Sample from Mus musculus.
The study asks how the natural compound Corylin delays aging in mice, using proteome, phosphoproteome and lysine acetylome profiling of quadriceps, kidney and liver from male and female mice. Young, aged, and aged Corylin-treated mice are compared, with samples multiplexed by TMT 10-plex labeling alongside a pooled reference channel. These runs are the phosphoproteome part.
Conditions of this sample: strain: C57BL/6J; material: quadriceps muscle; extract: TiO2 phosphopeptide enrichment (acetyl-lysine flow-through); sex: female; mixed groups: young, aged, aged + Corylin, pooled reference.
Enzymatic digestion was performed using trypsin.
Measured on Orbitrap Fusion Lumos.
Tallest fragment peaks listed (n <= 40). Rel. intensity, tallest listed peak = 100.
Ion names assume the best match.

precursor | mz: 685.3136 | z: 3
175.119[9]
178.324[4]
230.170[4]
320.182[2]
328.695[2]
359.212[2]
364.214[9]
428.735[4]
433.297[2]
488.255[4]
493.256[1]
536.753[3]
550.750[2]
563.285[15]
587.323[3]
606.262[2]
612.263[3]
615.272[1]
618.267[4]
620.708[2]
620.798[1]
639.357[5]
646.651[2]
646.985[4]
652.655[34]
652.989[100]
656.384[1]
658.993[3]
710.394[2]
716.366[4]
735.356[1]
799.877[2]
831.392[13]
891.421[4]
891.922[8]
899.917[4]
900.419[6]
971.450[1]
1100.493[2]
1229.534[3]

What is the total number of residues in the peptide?
15 amino acid residues.

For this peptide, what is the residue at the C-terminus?
R = arginine.

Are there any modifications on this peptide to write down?
Affirmative: a TMT 6/10/11-plex tag on the N-terminus and phosphorylation on S7.

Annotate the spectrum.
175.119 [y1 +R]; 656.384 [y5]; 328.695 [y5++]; 364.214 [y6++ +A]; 428.735 [y7++ +E]; 493.256 [y8++ +E]; 359.212 [b1 +(+229.16)-E]; 488.255 [b2 +E]; 587.323 [b3 +V]; 716.366 [b4 +E]; 831.392 [b5 +D]; 639.357 [y5-NH3]; 320.182 [y5-NH3++]; 710.394 [y6-NH3]; 563.285 [y10-H3PO4++]; 620.798 [y11-H3PO4++]; 971.450 [b7-H3PO4]; 1100.493 [b8-H3PO4]; 1229.534 [b9-H3PO4]; 891.421 [b14-H3PO4++]; 652.655 [prec-H3PO4+++]; 230.170 [whole tag]

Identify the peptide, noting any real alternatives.
(+229.16)-EEVEDAS(+79.97)EEAPLRDR
Certainty: almost certain, 99%

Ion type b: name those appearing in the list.
b1, b2, b3, b4 and b5.

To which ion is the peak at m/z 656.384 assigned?
The identity of the m/z 656.384 peak is y5: the last 5 residues (PLRDR), charge 1+.